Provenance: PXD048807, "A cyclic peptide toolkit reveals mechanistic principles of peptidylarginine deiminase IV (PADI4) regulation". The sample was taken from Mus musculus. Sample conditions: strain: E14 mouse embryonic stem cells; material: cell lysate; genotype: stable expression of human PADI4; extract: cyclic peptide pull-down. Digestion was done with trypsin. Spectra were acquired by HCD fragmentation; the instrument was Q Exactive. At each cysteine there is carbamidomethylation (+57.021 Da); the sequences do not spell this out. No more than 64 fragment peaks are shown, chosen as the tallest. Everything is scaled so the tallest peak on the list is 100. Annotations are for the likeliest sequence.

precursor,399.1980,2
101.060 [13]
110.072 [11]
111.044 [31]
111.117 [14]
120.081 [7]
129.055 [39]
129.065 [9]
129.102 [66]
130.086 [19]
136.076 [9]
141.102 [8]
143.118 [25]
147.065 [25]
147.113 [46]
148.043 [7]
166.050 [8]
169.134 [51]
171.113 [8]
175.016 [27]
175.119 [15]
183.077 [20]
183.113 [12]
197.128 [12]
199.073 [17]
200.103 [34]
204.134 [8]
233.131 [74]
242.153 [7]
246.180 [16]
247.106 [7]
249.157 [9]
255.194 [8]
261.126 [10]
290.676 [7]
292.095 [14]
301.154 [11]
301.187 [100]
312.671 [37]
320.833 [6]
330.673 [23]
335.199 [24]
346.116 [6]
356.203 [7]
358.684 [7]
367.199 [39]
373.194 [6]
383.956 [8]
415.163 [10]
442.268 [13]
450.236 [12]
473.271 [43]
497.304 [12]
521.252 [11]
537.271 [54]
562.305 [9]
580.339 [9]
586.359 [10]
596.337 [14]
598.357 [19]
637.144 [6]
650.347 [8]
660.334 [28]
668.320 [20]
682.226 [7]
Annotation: y1 +K at 147.11, y2 +V at 246.18, y4 +GM[Oxidation] at 450.24, y5 +S at 537.27, y6 +L at 650.35, b2 +M[Oxidation]L at 261.13, y1-H2O at 129.10, y1-NH3 at 130.09, y5-CH4SO at 473.27, y6-CH4SO at 586.36, b2-CH4SO at 197.13, a2 at 233.13, parent-CH4SO++ at 367.20
Best match: M[Oxidation]LSGM[Oxidation]VK (almost certain, 99%)
Modifications: oxidation on M1 and oxidation on M5; Molecular formula: C32H60N8O11S2; Calculated mass: 796.3823 Da; Explained intensity: 33%; Species: Mus musculus